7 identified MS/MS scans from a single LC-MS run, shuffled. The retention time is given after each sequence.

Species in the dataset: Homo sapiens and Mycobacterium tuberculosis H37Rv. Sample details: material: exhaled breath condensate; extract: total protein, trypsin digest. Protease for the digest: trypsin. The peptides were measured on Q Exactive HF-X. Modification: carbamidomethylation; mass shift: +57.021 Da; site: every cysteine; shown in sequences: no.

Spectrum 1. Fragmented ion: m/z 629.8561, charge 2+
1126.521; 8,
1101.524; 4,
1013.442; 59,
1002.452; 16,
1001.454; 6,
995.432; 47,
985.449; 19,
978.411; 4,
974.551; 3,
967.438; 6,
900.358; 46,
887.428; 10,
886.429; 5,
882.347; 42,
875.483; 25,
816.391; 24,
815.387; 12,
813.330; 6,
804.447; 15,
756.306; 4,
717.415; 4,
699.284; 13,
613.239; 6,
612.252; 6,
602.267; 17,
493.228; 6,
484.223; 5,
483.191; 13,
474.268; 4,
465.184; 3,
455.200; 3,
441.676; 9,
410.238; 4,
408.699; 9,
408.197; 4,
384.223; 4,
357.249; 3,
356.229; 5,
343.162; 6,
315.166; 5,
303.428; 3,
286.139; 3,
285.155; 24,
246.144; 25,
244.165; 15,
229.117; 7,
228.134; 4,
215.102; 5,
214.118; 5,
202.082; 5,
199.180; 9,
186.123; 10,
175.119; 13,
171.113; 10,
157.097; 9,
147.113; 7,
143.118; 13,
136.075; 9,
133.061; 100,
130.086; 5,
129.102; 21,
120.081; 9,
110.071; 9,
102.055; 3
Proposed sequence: GLNVASTASTLPK (prob. 99%)
Annotation: 129.102 (y_1-H2O+) | 130.086 (y_1-NH3+) | 143.118 (a_2+) | 147.113 (y_1+) | 171.113 (b_2+) | 244.165 (y_2+) | 285.155 (b_3+) | 356.229 (a_4+) | 357.249 (y_3+) | 384.223 (b_4+) | 717.415 (y_7+) | 804.447 (y_8+) | 875.483 (y_9+) | 974.551 (y_10+)
Retention time: 34.0 min

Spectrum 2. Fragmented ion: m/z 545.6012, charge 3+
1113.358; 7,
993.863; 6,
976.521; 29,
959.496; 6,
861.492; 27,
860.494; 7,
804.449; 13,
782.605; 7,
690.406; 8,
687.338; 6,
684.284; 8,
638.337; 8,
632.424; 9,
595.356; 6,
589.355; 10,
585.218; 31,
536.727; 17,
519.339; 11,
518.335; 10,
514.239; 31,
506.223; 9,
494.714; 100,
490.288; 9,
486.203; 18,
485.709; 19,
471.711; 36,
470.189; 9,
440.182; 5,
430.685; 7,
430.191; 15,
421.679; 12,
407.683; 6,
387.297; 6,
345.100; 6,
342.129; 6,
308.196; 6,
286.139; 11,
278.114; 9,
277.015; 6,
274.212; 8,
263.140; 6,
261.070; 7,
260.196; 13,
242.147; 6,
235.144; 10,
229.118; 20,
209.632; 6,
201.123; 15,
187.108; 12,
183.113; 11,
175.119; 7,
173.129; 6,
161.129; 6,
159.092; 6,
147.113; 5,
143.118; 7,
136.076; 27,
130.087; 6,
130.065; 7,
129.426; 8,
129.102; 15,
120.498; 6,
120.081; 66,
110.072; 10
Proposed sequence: PEDAGDVFNTVETIK (prob. 99%)
Annotation: 120.081 (imm F) | 129.102 (y_1-H2O+) | 130.087 (y_1-NH3+) | 147.113 (y_1+) | 260.196 (y_2+) | 342.129 (b_3+) | 470.189 (b_5+) | 490.288 (y_4+) | 585.218 (b_6+) | 589.355 (y_5+) | 638.337 (y_12-H2O++) | 684.284 (b_7+) | 690.406 (y_6+) | 804.449 (y_7+)
Retention time: 50.9 min

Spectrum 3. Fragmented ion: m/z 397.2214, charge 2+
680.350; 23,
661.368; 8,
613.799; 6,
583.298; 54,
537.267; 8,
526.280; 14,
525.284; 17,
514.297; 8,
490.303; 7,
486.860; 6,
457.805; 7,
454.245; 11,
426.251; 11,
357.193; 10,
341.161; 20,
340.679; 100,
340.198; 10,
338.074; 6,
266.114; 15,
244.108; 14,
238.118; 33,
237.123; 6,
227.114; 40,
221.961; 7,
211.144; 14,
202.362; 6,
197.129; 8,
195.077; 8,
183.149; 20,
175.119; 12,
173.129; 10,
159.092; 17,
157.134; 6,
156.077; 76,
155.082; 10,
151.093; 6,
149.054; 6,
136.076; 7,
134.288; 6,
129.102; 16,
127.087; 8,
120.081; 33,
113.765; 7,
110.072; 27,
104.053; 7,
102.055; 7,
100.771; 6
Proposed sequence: LPGWIAH (prob. 99%)
Annotation: 110.072 (imm H) | 127.087 (int PG-CO) | 155.082 (int PG) | 156.077 (y_1+) | 159.092 (imm W) | 183.149 (a_2+) | 211.144 (b_2+) | 227.114 (y_2+) | 244.108 (int GW) | 340.198 (y_3+) | 340.679 (y_6++) | 341.161 (int PGW) | 357.193 (int GWI) | 426.251 (a_4+) | 454.245 (b_4+) | 525.284 (int PGWIA) | 526.280 (y_4+) | 583.298 (y_5+) | 680.350 (y_6+)
Retention time: 40.0 min

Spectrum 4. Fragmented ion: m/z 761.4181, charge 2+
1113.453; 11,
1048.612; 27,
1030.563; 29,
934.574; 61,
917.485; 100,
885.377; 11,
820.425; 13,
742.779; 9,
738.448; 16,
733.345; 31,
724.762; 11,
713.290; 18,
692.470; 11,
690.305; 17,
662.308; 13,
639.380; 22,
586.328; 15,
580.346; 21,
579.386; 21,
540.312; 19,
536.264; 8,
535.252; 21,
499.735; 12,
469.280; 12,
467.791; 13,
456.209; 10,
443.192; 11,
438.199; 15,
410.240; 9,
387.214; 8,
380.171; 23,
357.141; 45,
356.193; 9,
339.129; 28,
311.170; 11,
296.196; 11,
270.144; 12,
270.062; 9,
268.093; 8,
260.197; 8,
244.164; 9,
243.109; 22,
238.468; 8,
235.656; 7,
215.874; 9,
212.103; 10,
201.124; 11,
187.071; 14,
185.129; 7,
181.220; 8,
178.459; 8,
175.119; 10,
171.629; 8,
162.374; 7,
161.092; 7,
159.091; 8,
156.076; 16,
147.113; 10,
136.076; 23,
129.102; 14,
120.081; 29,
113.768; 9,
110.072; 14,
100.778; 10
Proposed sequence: ADSTVNPVVVALLSH (prob. 99%)
Annotation: 110.072 (imm H) | 156.076 (y_1+) | 187.071 (b_2+) | 243.109 (y_2+) | 296.196 (int PVV) | 311.170 (int VNP) | 356.193 (y_3+) | 357.141 (b_4-H2O+) | 410.240 (int VNPV) | 456.209 (b_5-H2O+) | 467.791 (y_9++) | 469.280 (y_4+) | 540.312 (y_5+) | 579.386 (int PVVVAL) | 639.380 (y_6+) | 738.448 (y_7+) | 934.574 (y_9+) | 1048.612 (y_10+)
Retention time: 65.7 min

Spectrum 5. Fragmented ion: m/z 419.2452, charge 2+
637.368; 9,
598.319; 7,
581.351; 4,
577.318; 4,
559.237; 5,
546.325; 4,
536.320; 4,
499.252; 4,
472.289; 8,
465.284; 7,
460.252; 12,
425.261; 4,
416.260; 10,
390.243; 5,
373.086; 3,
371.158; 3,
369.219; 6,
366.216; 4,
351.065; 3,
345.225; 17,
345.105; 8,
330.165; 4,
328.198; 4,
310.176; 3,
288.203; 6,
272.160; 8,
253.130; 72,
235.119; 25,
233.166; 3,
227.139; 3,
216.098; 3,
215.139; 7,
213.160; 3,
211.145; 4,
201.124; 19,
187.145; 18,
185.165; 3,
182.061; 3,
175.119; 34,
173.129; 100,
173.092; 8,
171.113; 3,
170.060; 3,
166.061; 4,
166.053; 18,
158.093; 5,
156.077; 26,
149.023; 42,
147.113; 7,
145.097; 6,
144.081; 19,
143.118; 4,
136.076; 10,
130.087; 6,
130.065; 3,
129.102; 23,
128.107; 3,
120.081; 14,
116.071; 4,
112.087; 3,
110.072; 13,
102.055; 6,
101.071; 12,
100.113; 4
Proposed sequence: TVTAVLPH (prob. 99%)
Annotation: 110.072 (imm H) | 156.077 (y_1+) | 173.129 (a_2+) | 201.124 (b_2+) | 235.119 (y_2-H2O+) | 253.130 (y_2+) | 272.160 (int VTA) | 366.216 (y_3+) | 465.284 (y_4+) | 536.320 (y_5+) | 637.368 (y_6+)
Retention time: 28.8 min

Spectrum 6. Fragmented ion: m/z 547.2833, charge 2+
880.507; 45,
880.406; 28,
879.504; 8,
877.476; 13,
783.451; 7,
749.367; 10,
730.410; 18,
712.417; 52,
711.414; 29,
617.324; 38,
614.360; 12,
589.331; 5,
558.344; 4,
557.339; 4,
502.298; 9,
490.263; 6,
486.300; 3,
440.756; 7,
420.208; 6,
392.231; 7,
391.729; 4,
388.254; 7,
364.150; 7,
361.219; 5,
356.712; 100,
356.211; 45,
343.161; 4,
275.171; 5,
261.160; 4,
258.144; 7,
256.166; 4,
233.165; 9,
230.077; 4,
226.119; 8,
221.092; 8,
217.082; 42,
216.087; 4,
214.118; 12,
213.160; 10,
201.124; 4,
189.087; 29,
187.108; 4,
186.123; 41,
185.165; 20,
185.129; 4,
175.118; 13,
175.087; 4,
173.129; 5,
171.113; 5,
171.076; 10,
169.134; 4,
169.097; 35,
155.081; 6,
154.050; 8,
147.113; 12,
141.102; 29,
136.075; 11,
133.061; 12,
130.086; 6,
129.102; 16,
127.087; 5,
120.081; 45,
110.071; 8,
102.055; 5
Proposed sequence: SEFLN[+0.9840]NLQK (prob. 85%) or anything else (prob. 15%)
Annotation: 102.055 (imm E) | 120.081 (imm F) | 129.102 (y_1-H2O+) | 130.086 (y_1-NH3+) | 147.113 (y_1+) | 189.087 (a_2+) | 217.082 (b_2+) | 258.144 (y_2-NH3+) | 275.171 (y_2+) | 343.161 (int LN[+0.9840]N) | 364.150 (b_3+) | 388.254 (y_3+) | 502.298 (y_4+) | 617.324 (y_5+) | 730.410 (y_6+) | 877.476 (y_7+)
Retention time: 30.8 min

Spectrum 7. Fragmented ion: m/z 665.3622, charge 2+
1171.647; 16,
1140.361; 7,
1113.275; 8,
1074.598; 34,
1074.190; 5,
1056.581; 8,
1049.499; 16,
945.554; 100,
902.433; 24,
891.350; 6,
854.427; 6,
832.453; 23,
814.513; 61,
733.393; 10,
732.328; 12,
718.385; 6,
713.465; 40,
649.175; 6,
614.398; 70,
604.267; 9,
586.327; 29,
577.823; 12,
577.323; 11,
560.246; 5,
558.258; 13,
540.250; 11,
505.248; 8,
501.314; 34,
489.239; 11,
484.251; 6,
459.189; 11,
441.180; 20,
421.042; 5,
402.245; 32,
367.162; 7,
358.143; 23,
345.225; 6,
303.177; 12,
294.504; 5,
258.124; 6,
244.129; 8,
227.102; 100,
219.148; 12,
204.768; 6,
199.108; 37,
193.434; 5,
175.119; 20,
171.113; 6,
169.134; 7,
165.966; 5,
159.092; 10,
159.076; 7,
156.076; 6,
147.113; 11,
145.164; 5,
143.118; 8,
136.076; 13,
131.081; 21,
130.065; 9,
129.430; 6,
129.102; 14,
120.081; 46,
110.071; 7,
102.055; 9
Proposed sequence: SAPEMTVLVGGLR (prob. 99%)
Annotation: 102.055 (imm E) | 131.081 (a_2+) | 143.118 (int GL-CO) | 159.076 (b_2+) | 171.113 (int GL) | 175.119 (y_1+) | 199.108 (int PE-CO) | 227.102 (int PE) | 345.225 (y_3+) | 358.143 (int PEM) | 367.162 (b_4-H2O+) | 402.245 (y_4+) | 459.189 (int PEMT) | 501.314 (y_5+) | 558.258 (int PEMTV) | 577.323 (y_11-H2O++) | 577.823 (y_11-H2O++ M+1) | 586.327 (y_11++) | 614.398 (y_6+) | 713.465 (y_7+) | 814.513 (y_8+) | 945.554 (y_9+) | 1056.581 (y_10-H2O+) | 1074.598 (y_10+) | 1171.647 (y_11+)
Retention time: 53.2 min